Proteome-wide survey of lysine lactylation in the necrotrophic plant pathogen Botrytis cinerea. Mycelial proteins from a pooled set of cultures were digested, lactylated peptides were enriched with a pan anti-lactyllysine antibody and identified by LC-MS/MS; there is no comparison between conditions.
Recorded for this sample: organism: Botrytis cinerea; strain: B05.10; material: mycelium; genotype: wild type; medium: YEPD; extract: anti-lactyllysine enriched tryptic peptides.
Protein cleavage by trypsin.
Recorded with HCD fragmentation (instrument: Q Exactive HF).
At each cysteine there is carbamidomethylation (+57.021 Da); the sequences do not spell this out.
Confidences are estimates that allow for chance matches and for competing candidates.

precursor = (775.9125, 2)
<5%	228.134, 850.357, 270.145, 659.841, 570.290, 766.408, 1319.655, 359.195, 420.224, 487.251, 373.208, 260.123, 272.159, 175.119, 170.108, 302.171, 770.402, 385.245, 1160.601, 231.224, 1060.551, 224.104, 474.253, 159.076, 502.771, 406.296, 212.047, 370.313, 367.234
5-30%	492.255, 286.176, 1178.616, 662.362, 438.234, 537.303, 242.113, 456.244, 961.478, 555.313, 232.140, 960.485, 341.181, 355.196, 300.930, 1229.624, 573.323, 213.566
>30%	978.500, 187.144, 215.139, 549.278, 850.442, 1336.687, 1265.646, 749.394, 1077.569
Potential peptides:
  TIASTVQTSLGPYGR | 0.99
Elemental formula: C67H111N19O23 | Cleavages seen: 12 of 14 | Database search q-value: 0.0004 | Measured neutral mass: 1549.810 Da | Stretches of unproven order: T1-I2, P12-Y13
Ions assigned: [(978.500, "y9"), (187.144, "a2"), (215.139, "b2"), (549.278, "y5"), (850.442, "y8"), (1336.687, "y13"), (1265.646, "y12"), (749.394, "y7"), (1077.569, "y10"), (492.255, "y4"), (286.176, "b3"), (1178.616, "y11"), (662.362, "y6"), (242.113, "internal-AST-H2O"), (456.244, "b5-H2O"), (961.478, "y9-NH3"), (555.313, "b6-H2O"), (232.140, "y2"), (960.485, "y9-H2O"), (355.196, "b4-H2O"), (573.323, "b6"), (228.134, "internal-VQ"), (659.841, "y13-H2O++"), (1319.655, "y13-NH3"), (359.195, "internal-ASTV"), (373.208, "b4"), (260.123, "internal-AST"), (272.159, "internal-IAS"), (175.119, "y1"), (302.171, "internal-TSL"), (1160.601, "y11-H2O"), (1060.551, "y10-NH3"), (474.253, "b5"), (159.076, "internal-AS")]